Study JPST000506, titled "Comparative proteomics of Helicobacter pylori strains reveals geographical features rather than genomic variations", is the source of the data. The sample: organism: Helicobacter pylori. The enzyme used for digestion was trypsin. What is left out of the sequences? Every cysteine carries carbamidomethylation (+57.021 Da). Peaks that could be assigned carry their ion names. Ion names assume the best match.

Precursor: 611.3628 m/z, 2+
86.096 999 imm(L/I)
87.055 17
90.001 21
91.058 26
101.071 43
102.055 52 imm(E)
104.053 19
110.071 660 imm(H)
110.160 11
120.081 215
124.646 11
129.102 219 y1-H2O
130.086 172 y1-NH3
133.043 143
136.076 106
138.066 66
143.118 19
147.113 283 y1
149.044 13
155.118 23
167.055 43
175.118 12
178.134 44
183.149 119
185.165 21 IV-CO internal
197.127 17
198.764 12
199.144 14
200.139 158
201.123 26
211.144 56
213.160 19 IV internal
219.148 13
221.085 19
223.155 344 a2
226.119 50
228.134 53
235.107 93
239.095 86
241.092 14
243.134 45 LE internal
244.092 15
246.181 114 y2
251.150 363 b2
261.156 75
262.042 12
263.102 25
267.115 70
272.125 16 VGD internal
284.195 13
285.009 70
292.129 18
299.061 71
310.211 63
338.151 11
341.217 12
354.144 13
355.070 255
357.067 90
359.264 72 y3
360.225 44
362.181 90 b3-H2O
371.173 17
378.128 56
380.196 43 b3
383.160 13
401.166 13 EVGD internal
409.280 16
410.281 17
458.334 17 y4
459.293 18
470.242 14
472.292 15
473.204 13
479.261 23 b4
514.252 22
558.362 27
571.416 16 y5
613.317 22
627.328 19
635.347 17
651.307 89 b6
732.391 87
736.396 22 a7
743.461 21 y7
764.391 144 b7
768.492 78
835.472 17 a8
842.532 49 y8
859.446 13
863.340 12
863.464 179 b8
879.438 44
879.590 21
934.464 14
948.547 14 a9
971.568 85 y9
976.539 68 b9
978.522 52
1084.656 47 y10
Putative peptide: HLEVGDIVLVK - near certain
Theoretical neutral mass: 1220.7129 Da
Explained intensity: 59%
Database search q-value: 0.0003
Protein: Lysine--tRNA ligase (lysS, P56126)
Residues: 104-114
Species: Helicobacter pylori
Precursor neutral mass: 1220.711 Da
Residues the ladder does not order: G5-D6